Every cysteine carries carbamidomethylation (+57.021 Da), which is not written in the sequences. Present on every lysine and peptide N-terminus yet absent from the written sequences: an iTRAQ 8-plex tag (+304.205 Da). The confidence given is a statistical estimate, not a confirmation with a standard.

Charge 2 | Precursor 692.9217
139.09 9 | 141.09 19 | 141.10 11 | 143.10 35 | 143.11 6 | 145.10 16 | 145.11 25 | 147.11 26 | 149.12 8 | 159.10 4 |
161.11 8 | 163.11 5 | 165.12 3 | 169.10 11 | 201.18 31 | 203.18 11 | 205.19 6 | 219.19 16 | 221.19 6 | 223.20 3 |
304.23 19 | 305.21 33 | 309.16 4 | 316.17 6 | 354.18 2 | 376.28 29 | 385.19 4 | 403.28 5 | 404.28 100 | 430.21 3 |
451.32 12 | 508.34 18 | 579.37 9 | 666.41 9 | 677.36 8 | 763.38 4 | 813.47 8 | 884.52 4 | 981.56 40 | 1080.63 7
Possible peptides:
- VPAFSAGK (confidence 0.99)
Modifications: only the fixed ones | Chemical formula: C50[13C]14H105N15[15N]2O16 | Error: -3.4 ppm | Explained intensity: 45% | Cleavages seen: 6 of 7 | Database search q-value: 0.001 | Taxon: Microcystis aeruginosa | Precursor neutral mass: 1383.829 Da
Peak assignments: 305.21 [cleaved tag] | 316.17 [PAF internal] | 376.28 [a1] | 404.28 [b1] | 451.32 [y1] | 508.34 [y2] | 579.37 [y3] | 666.41 [y4] | 813.47 [y5] | 981.56 [y7]

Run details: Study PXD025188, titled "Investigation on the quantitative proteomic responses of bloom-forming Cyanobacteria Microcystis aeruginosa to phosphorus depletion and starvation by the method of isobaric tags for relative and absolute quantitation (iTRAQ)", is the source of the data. Source species: Microcystis aeruginosa. Conditions of this sample: strain: FACHB-905; material: cells; medium: BG-11 with varied phosphorus; time: 7 days; mixed conditions: phosphorus 5.4 mg/L (2 replicates), 0.054 mg/L (3 replicates), 0 mg/L (3 replicates); fraction: SCX fraction 7. The proteins underwent trypsin digestion. Instrument = Q Exactive HF; fragmentation = HCD.